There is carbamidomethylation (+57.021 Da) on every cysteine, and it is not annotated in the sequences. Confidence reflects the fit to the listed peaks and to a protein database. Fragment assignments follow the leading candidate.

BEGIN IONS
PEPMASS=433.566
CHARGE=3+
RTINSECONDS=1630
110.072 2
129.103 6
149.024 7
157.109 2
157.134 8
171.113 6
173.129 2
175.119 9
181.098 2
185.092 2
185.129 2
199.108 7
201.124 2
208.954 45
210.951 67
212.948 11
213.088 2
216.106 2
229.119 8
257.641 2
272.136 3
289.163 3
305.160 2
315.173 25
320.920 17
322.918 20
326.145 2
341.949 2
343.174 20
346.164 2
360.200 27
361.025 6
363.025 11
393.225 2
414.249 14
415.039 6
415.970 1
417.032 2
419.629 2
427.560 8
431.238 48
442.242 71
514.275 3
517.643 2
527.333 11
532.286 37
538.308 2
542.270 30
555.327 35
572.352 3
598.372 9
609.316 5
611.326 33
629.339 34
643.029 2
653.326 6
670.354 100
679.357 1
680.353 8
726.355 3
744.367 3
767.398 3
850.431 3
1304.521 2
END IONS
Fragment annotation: 175.119 = y(1) +R; 289.163 = y(2) +N; 360.200 = y(3) +A; 431.238 = y(4) +A; 532.286 = y(5) +T; 629.339 = y(6) +P; 315.173 = y(6)++; 744.367 = y(7) +D; 343.174 = b(3) +RGE; 442.242 = b(4) +V; 555.327 = b(5) +L; 670.354 = b(6) +D; 157.109 = y(1)-H2O; 272.136 = y(2)-NH3; 514.275 = y(5)-H2O; 257.641 = y(5)-H2O++; 611.326 = y(6)-H2O; 726.355 = y(7)-H2O; 326.145 = b(3)-NH3; 653.326 = b(6)-NH3; 414.249 = a(4); 527.333 = a(5); 427.560 = prec-H2O+++; 171.113 = int. PT-CO; 181.098 = int. PT-H2O; 185.092 = int. DP-CO; 199.108 = int. PT; 201.124 = int. EV-CO; 213.088 = int. DP; 229.119 = int. EV
Peptide candidates: {"RGEVLDPTAANR": "confident"}
Molecular formula: C53H91N19O19 | Theoretical neutral mass: 1297.6739 Da | Taxon: Homo sapiens | Precursor neutral mass: 1297.676 Da

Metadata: The sample is from Homo sapiens. Method used for fragmentation: HCD.